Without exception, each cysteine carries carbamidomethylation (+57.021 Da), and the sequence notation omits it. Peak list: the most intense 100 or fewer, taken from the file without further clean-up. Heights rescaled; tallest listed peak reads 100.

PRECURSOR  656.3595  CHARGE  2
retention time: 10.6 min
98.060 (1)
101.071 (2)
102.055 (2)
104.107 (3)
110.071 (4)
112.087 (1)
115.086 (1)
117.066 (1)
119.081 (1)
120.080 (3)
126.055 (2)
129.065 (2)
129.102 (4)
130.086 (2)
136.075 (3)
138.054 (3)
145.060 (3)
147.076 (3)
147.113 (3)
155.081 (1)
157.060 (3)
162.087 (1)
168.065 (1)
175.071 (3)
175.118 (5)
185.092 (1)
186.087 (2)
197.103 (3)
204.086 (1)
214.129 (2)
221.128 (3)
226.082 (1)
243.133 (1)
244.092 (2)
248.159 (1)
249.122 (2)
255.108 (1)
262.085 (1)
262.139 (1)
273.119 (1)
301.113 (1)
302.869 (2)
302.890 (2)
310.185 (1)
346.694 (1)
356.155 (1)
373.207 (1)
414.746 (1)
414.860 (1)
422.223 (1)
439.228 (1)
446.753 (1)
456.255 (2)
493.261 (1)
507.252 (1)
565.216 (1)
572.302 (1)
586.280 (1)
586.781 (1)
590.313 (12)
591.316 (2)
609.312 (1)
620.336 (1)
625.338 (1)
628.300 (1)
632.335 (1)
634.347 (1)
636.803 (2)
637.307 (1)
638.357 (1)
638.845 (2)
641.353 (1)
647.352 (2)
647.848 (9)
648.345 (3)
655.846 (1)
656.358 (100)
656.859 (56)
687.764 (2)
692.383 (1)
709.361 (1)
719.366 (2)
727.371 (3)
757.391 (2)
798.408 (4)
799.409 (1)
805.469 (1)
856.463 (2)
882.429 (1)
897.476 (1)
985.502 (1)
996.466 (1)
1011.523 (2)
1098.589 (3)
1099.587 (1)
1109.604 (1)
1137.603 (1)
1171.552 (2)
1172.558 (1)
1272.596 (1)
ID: GRLEVHLSSGTR
ID confidence: 0.99
Modified residues: none | Elemental formula: C54H94N20O18 | Calculated mass: 1310.7055 Da | Precursor mass error: -0.8 ppm | Matched intensity: 62% | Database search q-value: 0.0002 | Source protein: Laminin subunit alpha-2 (Lama2, Q60675) | Residues: 2589-2600 | Species: Mus musculus | Order taken from the database: G1-R2, S9-T11
Ion assignments:
102.055  Imm-E
110.071  Imm-H
112.087  Imm-R-NH3
175.118  y1
197.103  b2-NH3
214.129  b2
310.185  b3-NH3
346.694  b6 2+
439.228  b4-NH3
446.753  b8 2+
456.255  b4
493.261  y9 2+
507.252  y5
620.336  y6
647.352  precursor-H2O 2+
647.848  precursor-NH3 2+
648.345  precursor-NH3 2+ M+1
656.358  precursor 2+
656.859  precursor 2+ M+1
692.383  b6
757.391  y7
805.469  b7
856.463  y8
985.502  y9
1098.589  y10
1099.587  y10 M+1
1109.604  a11
1137.603  b11

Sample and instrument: The sample comes from Mus musculus. The sample: genotype: wild type; treatment: anti-MCCA antibody pull-down. Digestion protease: trypsin. Fragmentation: HCD; instrument: Q Exactive.